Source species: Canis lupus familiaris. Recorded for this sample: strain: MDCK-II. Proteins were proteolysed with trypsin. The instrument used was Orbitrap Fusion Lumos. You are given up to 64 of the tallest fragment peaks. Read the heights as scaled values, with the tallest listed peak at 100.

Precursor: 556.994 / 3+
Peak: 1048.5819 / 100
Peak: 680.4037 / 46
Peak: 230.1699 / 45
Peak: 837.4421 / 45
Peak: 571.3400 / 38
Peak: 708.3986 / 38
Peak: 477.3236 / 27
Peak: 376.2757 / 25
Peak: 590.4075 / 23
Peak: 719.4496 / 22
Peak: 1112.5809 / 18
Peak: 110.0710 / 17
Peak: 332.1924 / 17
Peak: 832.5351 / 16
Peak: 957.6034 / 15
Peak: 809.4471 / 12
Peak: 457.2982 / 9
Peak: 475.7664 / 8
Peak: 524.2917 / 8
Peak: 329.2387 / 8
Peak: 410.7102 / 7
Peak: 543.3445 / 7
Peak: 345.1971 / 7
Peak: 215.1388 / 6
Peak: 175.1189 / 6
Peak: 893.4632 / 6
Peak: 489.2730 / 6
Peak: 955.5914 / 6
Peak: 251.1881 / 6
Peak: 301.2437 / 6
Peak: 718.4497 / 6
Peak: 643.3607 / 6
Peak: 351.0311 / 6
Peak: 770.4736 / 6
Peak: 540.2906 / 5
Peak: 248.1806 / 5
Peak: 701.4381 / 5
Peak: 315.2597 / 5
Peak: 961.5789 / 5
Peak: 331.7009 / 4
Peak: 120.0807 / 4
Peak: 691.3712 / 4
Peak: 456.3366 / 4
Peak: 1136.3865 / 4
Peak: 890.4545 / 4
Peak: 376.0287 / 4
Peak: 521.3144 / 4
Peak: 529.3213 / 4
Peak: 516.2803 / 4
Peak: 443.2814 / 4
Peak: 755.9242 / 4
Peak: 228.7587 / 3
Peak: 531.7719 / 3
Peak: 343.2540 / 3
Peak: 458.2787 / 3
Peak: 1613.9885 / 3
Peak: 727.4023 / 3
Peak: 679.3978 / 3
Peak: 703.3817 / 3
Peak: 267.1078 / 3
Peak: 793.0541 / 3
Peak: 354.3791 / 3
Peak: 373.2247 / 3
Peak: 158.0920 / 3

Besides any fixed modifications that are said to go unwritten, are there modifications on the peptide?
Yep: a TMT 6/10/11-plex tag on the N-terminus and a TMT 6/10/11-plex tag on K10.

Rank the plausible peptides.
* (+229.16)-VQNHEIELTK(+229.16), probability 0.99

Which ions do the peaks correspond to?
110.0710 → immonium H
215.1388 → internal LT
230.1699 → tag ion
267.1078 → internal HE
301.2437 → a1
329.2387 → b1
376.2757 → y1
410.7102 → b5-NH3^2
457.2982 → b2
475.7664 → b6^2
477.3236 → y2
531.7719 → b7-NH3^2
540.2906 → b7^2
543.3445 → a3
571.3400 → b3
590.4075 → y3
680.4037 → a4
691.3712 → b4-NH3
701.4381 → y4-H2O
708.3986 → b4
719.4496 → y4
809.4471 → a5
832.5351 → y5
837.4421 → b5
961.5789 → y6

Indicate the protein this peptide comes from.
Phospholipid-transporting ATPase (ATP11C, A0A8C0NXS3), residues 576 to 585.

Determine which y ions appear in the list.
y1, y2, y3, y4, y5 and y6.

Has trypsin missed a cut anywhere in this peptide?
There are none.